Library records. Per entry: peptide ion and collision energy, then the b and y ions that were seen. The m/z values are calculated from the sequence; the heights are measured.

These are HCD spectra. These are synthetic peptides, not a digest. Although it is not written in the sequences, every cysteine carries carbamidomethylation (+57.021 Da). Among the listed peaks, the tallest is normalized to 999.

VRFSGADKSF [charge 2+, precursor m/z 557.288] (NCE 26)
166.086	72	y1
253.118	372	y2
256.177	42	b2
367.185	8	b7++
381.213	97	y3
403.245	11	b3
431.233	156	b8++
474.749	999	b9++
490.277	28	b4
496.240	29	y4
507.754	9	y9++
547.299	35	b5
618.336	176	b6
624.299	11	y6
711.331	8	y7
733.363	437	b7
858.399	29	y8
861.458	339	b8
948.490	11	b9

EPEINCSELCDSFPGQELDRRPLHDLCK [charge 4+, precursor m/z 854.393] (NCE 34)
147.113	226	y1
227.103	183	b2
307.143	158	y2
356.145	117	b3
420.228	152	y3
583.272	67	b5
597.830	304	y9++
611.984	63	y15+++
711.885	58	y11++
776.407	66	y12++
781.704	153	y19+++
819.398	53	y20+++
868.947	81	y14++
882.450	166	y7
891.423	62	y22+++
917.473	999	y15++
959.378	73	b8
991.007	160	y16++
1034.523	564	y17++
1092.037	293	y18++
1172.052	420	y19++
1194.652	232	y9
1228.594	149	y20++
1336.631	103	y22++

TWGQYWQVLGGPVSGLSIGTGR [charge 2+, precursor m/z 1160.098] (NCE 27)
175.119	164	y1
232.140	75	y2
288.134	67	b2
390.210	221	y4
473.214	88	b4
503.294	66	y5
590.326	105	y6
636.278	86	b5
703.410	74	y7
760.431	113	y8
847.463	143	y9
950.416	120	b7
1043.584	204	y11
1049.484	239	b8
1100.606	373	y12
1157.627	999	y13
1270.711	561	y14
1369.780	203	y15
1497.838	175	y16
1683.918	163	y17
1729.870	227	b16
1846.981	74	y18

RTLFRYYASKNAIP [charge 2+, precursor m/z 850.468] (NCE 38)
116.071	199	y1
579.806	110	b9++
643.854	307	b10++
700.875	834	b11++
736.394	999	b12++
792.936	551	b13++
1071.573	87	b8
1158.605	274	b9

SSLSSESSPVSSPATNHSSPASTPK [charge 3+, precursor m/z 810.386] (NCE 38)
147.113	223	y1
175.071	304	b2
244.166	999	y2
288.155	179	b3
345.213	132	y3
375.187	124	b4
432.245	52	y4
591.262	61	b6
599.297	48	y12++
600.335	314	y6
647.823	283	y13++
678.294	45	b7
687.367	151	y7
691.339	67	y14++
734.855	143	y15++
765.326	45	b8
774.399	189	y8
784.389	53	y16++
832.916	134	y17++
911.458	137	y9
1025.501	117	y10
1126.549	79	y11
1294.639	325	y13
1381.671	81	y14
1468.703	133	y15
1664.824	53	y17

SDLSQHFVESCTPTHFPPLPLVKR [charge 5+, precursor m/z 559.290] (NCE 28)
175.119	64	y1
203.066	364	b2
306.713	800	y5++
316.150	43	b3
402.282	151	y3
408.188	26	b7++
460.308	145	y8++
467.950	36	y12+++
501.633	37	y13+++
515.366	133	y4
583.987	73	y15+++
612.419	999	y5
625.277	91	b16+++
627.001	50	y16+++
660.024	45	y17+++
701.422	163	y12++
751.946	45	y13++
826.430	50	y21+++
831.961	48	y14++
875.477	102	y15++
919.609	92	y8
939.998	63	y16++

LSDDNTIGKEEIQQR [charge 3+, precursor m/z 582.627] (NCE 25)
175.119	9	y1
201.123	98	b2
216.122	2	y3++
272.664	1	y4++
303.178	13	y2
316.150	8	b3
431.177	10	b4
431.236	35	y3
465.754	10	y7++
494.265	67	y8++
537.259	7	b10++
544.320	33	y4
545.220	5	b5
550.807	49	y9++
601.330	42	y10++
646.268	10	b6
658.352	92	y11++
673.363	30	y5
715.865	116	y12++
759.352	5	b7
773.379	665	y13++
802.405	46	y6
816.895	999	y14++
930.500	9	y7
944.468	1	b9
987.522	64	y8
1073.511	1	b10
1100.606	12	y9
1201.654	3	y10
1202.554	7	b11

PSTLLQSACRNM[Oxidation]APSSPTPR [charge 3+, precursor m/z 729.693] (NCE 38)
175.119	173	y1
185.092	688	b2
272.172	319	y2
286.140	999	b3
399.224	467	b4
470.272	265	y4
512.308	101	b5
557.304	143	y5
615.306	42	y11++
644.336	144	y6
695.322	45	y12++
730.840	84	y13++
741.389	754	y7
774.356	303	y14++
812.426	304	y8
838.386	412	y15++
894.928	259	y16++
951.470	98	y17++
959.461	40	y9
1001.993	102	y18++
1045.510	176	y19++
1073.504	54	y10

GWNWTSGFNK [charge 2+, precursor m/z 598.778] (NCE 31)
147.113	125	y1
244.108	999	b2
261.156	215	y2
358.151	254	b3
408.224	95	y3
465.246	233	y4
544.230	47	b4
552.278	543	y5
653.325	966	y6
839.405	588	y7
953.448	879	y8

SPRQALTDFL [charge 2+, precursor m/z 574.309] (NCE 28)
132.102	148	y1
270.648	16	b5++
279.170	278	y2
327.190	40	b6++
341.193	22	b3
377.714	41	b7++
394.197	15	y3
435.227	322	b8++
469.252	29	b4
508.762	86	b9++
540.289	108	b5
653.373	290	b6
754.421	172	b7
869.448	999	b8
1016.516	193	b9

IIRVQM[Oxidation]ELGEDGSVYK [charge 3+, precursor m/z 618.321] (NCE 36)
147.113	537	y1
227.175	50	b2
305.705	206	b5++
310.176	544	y2
379.223	235	b6++
383.277	242	b3
409.245	171	y3
443.744	134	b7++
482.345	62	b4
496.277	47	y4
553.298	323	y5
610.404	495	b5
668.325	276	y6
757.439	242	b6
854.389	999	y8
886.482	842	b7
967.473	247	y9

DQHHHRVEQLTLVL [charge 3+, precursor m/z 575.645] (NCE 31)
132.102	468	y1
231.170	205	y2
244.093	6	b2
381.152	90	b3
406.189	7	b6++
455.723	10	b7++
518.211	66	b4
520.244	58	b8++
584.274	346	b9++
640.816	468	b10++
655.270	23	b5
691.340	999	b11++
747.882	669	b12++
797.416	151	b13++
811.371	21	b6
910.439	12	b7
1039.482	30	b8

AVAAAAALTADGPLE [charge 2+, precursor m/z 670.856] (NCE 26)
148.060	999	y1
171.113	190	b2
242.150	406	b3
261.145	549	y2
313.187	320	b4
358.197	466	y3
384.224	369	b5
415.219	428	y4
455.261	549	b6
526.298	691	b7
530.246	296	y5
601.283	337	y6
702.330	500	y7
740.430	134	b9
815.415	280	y8
886.452	133	y9
926.494	53	b11
957.489	104	y10
983.516	274	b12
1028.526	74	y11
1193.652	73	b14

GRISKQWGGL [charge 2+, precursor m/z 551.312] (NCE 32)
132.102	218	y1
189.123	206	y2
214.130	134	b2
246.145	131	y3
335.703	86	b6++
414.246	218	b4
428.743	666	b7++
432.224	282	y4
457.254	562	b8++
485.764	370	b9++
542.341	578	b5
560.283	69	y5
670.399	999	b6
688.378	84	y6
775.410	95	y7
856.479	259	b7
888.494	112	y8
913.500	116	b8
970.522	57	b9